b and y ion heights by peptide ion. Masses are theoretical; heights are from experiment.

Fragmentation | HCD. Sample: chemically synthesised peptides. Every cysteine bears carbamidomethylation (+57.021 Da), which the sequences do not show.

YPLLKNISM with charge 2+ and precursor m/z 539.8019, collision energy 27
• (150.058 20) [y1]
• (237.090 28) [y2]
• (261.123 18) [b2]
• (374.207 8) [b3]
• (409.744 2) [y7(2+)]
• (421.760 2) [b7(2+)]
• (458.270 100) [y8(2+)]
• (464.217 1) [y4]
• (465.276 7) [b8(2+)]
• (487.292 4) [b4]
• (592.312 16) [y5]
• (615.386 3) [b5]
• (705.396 25) [y6]
• (729.429 4) [b6]
• (818.480 34) [y7]
• (842.513 17) [b7]
• (915.533 18) [y8]
• (929.545 10) [b8]

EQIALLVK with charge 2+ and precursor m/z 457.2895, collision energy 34
• (147.113 53) [y1]
• (246.181 65) [y2]
• (258.108 19) [b2]
• (328.739 1) [y6(2+)]
• (359.265 53) [y3]
• (371.193 2) [b3]
• (442.230 2) [b4]
• (472.349 40) [y4]
• (543.386 100) [y5]
• (555.314 1) [b5]
• (656.471 59) [y6]
• (784.529 1) [y7]

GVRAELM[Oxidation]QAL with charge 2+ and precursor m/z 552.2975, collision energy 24
• (132.102 8) [y1]
• (203.139 16) [y2]
• (331.198 7) [y3]
• (384.235 2) [b4]
• (387.202 20) [b7(2+)]
• (451.232 80) [b8(2+)]
• (478.233 25) [y4]
• (486.750 100) [b9(2+)]
• (513.278 8) [b5]
• (591.317 2) [y5]
• (626.362 16) [b6]
• (773.397 32) [b7]
• (791.397 1) [y7]
• (901.456 29) [b8]
• (947.498 1) [y8]
• (972.493 12) [b9]

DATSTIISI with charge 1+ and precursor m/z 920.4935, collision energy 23
• (219.134 3) [y2]
• (288.119 3) [b3]
• (332.218 3) [y3]
• (375.151 3) [b4]
• (445.302 6) [y4]
• (476.199 24) [b5]
• (546.350 5) [y5]
• (589.283 100) [b6]
• (633.382 3) [y6]
• (702.367 87) [b7]
• (734.429 3) [y7]
• (789.399 31) [b8]

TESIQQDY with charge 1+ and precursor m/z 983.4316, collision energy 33
• (182.081 31) [y1]
• (231.098 70) [b2]
• (297.108 49) [y2]
• (318.130 100) [b3]
• (425.167 21) [y3]
• (431.214 8) [b4]
• (553.225 13) [y4]
• (559.272 18) [b5]
• (687.331 10) [b6]
• (802.358 11) [b7]

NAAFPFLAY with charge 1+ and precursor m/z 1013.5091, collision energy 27
• (182.081 1) [y1]
• (186.087 17) [b2]
• (253.118 2) [y2]
• (257.124 43) [b3]
• (366.202 8) [y3]
• (404.193 17) [b4]
• (501.246 6) [b5]
• (513.271 2) [y4]
• (610.324 100) [y5]
• (648.314 7) [b6]
• (757.392 20) [y6]
• (761.398 12) [b7]
• (832.435 8) [b8]

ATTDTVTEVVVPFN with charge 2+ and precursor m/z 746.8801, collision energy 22
• (133.061 4) [y1]
• (280.129 3) [y2]
• (377.182 100) [y3]
• (476.250 15) [y4]
• (575.319 2) [y5]
• (589.283 4) [b6]
• (674.387 6) [y6]
• (690.330 2) [b7]
• (803.430 1) [y7]
• (819.373 5) [b8]
• (904.477 2) [y8]
• (918.441 9) [b9]
• (1017.510 17) [b10]
• (1116.578 16) [b11]

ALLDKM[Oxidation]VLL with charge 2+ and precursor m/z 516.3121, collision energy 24
• (132.102 42) [y1]
• (185.128 57) [b2]
• (245.186 33) [y2]
• (298.213 9) [b3]
• (344.689 7) [b6(2+)]
• (394.223 45) [b7(2+)]
• (413.239 4) [b4]
• (424.252 34) [y7(2+)]
• (450.765 33) [b8(2+)]
• (480.794 5) [y8(2+)]
• (491.290 1) [y4]
• (541.334 3) [b5]
• (619.385 6) [y5]
• (688.370 16) [b6]
• (734.412 26) [y6]
• (787.438 100) [b7]
• (847.496 56) [y7]
• (900.522 36) [b8]

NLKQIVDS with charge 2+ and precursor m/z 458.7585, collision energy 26
• (106.050 33) [y1]
• (221.077 91) [y2]
• (228.134 18) [b2]
• (299.190 5) [b5(2+)]
• (320.145 10) [y3]
• (348.724 3) [b6(2+)]
• (356.229 11) [b3]
• (406.237 6) [b7(2+)]
• (433.229 14) [y4]
• (484.288 36) [b4]
• (561.288 2) [y5]
• (597.372 100) [b5]
• (689.383 45) [y6]
• (696.440 45) [b6]
• (802.467 4) [y7]
• (811.467 23) [b7]

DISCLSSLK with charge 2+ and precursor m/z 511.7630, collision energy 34
• (147.113 7) [y1]
• (229.118 17) [b2]
• (260.197 5) [y2]
• (316.150 2) [b3]
• (347.229 12) [y3]
• (354.191 2) [y6(2+)]
• (397.707 2) [y7(2+)]
• (434.261 19) [y4]
• (547.345 19) [y5]
• (707.376 16) [y6]
• (794.408 100) [y7]

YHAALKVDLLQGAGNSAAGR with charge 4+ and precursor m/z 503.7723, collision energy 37
• (175.119 37) [y1]
• (232.140 20) [y2]
• (301.130 74) [b2]
• (303.178 100) [y3]
• (372.167 25) [b3]
• (374.215 54) [y4]
• (443.204 15) [b4]
• (449.743 11) [b8(2+)]
• (461.247 44) [y5]
• (486.267 8) [y15(3+)]
• (506.285 26) [b9(2+)]
• (556.288 28) [b5]
• (562.827 10) [b10(2+)]
• (575.290 17) [y6]
• (632.311 36) [y7]
• (655.367 8) [b12(2+)]
• (760.370 10) [y9]
• (898.478 5) [b8]
• (1011.562 5) [b9]
• (1124.646 5) [b10]
• (1252.705 5) [b11]

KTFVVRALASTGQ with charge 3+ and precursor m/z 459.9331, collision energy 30
• (147.076 100) [y1]
• (204.098 52) [y2]
• (230.150 11) [b2]
• (305.146 5) [y3]
• (377.218 2) [b3]
• (401.750 9) [b7(2+)]
• (458.292 29) [b8(2+)]
• (476.287 4) [b4]
• (493.811 35) [b9(2+)]
• (537.327 27) [b10(2+)]
• (575.355 2) [b5]
• (587.851 15) [b11(2+)]
• (616.362 22) [b12(2+)]
• (802.493 2) [b7]
• (915.577 4) [b8]
• (986.615 6) [b9]
• (1073.647 5) [b10]

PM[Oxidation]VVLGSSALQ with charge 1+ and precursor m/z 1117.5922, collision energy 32
• (147.076 6) [y1]
• (245.095 69) [b2]
• (260.160 11) [y2]
• (344.164 100) [b3]
• (443.232 94) [b4]
• (556.316 39) [b5]
• (613.338 12) [b6]
• (675.367 16) [y7]
• (700.370 8) [b7]
• (858.439 15) [b9]
• (971.523 7) [b10]

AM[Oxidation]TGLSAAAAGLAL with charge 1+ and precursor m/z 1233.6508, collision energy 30
• (490.233 77) [b5]
• (648.302 60) [b7]
• (719.339 82) [b8]
• (790.376 100) [b9]
• (861.413 63) [b10]
• (918.435 87) [b11]